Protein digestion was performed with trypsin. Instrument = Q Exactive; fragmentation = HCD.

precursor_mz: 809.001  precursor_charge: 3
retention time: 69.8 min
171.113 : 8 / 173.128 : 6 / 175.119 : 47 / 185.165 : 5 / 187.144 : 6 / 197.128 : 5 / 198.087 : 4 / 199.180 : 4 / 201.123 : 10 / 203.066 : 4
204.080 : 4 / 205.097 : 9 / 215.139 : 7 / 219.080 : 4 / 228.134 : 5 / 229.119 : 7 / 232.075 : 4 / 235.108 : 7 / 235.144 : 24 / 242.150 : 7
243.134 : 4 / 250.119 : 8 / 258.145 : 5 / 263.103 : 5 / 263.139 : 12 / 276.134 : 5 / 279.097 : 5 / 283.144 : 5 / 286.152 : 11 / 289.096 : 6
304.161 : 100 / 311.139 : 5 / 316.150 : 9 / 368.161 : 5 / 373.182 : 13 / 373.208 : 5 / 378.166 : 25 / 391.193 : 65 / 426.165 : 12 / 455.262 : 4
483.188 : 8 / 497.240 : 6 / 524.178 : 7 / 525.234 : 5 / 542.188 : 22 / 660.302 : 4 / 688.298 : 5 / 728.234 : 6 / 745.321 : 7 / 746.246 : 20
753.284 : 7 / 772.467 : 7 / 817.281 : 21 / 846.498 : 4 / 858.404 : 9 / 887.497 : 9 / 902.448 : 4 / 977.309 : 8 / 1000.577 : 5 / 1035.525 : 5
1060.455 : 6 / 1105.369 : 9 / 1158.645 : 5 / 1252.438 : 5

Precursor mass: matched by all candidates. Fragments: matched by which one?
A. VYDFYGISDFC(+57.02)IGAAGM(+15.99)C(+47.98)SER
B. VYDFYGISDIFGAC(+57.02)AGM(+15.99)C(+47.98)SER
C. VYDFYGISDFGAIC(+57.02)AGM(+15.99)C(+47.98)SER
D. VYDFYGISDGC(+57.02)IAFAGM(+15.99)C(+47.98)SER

The answer is B, VYDFYGISDIFGAC(+57.02)AGM(+15.99)C(+47.98)SER.

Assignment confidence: probable, 90%
Peak annotations: 171.113 = int GI, 173.128 = int IS-CO, 175.119 = y1, 201.123 = int IS, 203.066 = int SD, 204.080 = int AC(+57.02)-CO, 205.097 = int FG, 229.119 = int DI, 232.075 = int AC(+57.02), 235.108 = int DF-CO, 235.144 = a2, 258.145 = int GIS, 263.103 = int DF, 263.139 = b2, 276.134 = int FGA, 279.097 = int YD, 283.144 = int FY-CO, 286.152 = y2-H2O, 289.096 = int GAC(+57.02), 304.161 = y2, 311.139 = int FY, 316.150 = int ISD, 368.161 = int FYG, 373.182 = y3-H2O, 378.166 = b3, 391.193 = y3, 426.165 = int YDF, 483.188 = int DFYG, 497.240 = a4, 524.178 = y4-H2O, 525.234 = b4, 542.188 = y4, 660.302 = a5, 688.298 = b5, 728.234 = y6-H2O, 745.321 = b6, 746.246 = y6, 753.284 = y7-CH4SO, 817.281 = y7, 858.404 = b7, 977.309 = y8, 1060.455 = b9, 1105.369 = y10, 1252.438 = y11